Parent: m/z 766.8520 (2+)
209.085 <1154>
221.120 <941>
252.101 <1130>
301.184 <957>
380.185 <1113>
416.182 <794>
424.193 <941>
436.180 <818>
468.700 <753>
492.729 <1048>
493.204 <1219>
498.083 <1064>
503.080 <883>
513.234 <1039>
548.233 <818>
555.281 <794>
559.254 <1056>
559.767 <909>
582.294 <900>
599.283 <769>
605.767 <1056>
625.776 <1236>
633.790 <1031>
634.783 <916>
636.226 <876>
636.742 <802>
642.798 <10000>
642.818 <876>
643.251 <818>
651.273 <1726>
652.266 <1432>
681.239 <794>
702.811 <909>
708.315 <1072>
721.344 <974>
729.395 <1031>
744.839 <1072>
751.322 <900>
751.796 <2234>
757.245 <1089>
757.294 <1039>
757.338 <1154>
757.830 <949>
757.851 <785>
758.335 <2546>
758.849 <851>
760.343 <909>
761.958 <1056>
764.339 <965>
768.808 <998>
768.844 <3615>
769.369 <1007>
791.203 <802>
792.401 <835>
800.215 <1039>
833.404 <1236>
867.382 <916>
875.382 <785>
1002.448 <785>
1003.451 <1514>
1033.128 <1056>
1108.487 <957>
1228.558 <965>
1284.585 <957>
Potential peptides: {"TFPANHTISQEC[Carbamidomethyl]K": 0.50}
Measured neutral mass: 1531.689 Da
Fragment matches:
  424.193 y7-H2O++
  436.180 y3+
  492.729 y8-H2O++
  513.234 b5-H2O+
  633.790 y11-H2O++
  642.798 y11++
  651.273 y5+
  757.851 precursor-H2O++
  758.335 precursor-NH3++
  764.339 y6+
  769.369 b7+
  1002.448 y8+
  1284.585 y11+

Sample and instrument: Enzyme: trypsin. MS/MS acquired on timsTOF Pro.